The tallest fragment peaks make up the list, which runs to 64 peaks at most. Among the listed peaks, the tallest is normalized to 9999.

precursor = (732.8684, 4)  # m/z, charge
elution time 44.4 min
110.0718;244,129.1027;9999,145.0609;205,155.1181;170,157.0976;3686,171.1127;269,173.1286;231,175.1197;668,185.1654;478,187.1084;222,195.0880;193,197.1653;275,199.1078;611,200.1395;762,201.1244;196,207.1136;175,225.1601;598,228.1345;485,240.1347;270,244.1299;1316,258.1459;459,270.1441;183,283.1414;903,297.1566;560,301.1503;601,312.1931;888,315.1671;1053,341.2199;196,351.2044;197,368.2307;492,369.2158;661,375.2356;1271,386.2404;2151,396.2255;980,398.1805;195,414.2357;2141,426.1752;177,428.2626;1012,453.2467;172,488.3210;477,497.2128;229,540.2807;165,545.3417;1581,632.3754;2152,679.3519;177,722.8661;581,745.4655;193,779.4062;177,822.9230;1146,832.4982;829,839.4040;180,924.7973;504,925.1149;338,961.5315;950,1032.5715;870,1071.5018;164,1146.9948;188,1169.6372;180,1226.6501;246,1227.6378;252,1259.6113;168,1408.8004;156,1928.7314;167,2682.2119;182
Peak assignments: imm. H (110.07), a2 (129.10), int(SG) (145.06), b2 (157.10), int(GL) (171.11), int(SI-CO) (173.13), y1 (175.12), int(VS) (187.11), int(GH) (195.09), int(SI) (201.12), int(GLG) (228.13), int(SGL-H2O) (240.13), b3 (244.13), int(SGL) (258.15), b4-H2O (283.14), b4 (301.15), int(SGLG) (315.17), y3 (375.24), a5 (386.24), b5-H2O (396.23), b5 (414.24), b6-H2O (453.25), y4 (488.32), b7-H2O (540.28), y5 (545.34), y6 (632.38), y13^2 (679.35), y14^2 (722.87), y7 (745.47), y15^2 (779.41), y16^2 (822.92), y8 (832.50), b10 (839.40), y29^3 (924.80), y9 (961.53), y10 (1032.57), y11 (1169.64), y12 (1226.65)
Best hit: GVSGLGSSGHASTSVSISMGHAESLSGLSLR (prob. 0.99)
Calculated mass: 2927.4407 Da; Error: +1.3 ppm; Bonds covered: 20 of 30; Order taken from the database: G1-V2, G6-H10, A11-V15, S29-L30

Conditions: The sample was obtained from Homo sapiens. Tandem mass spectra were obtained by HCD.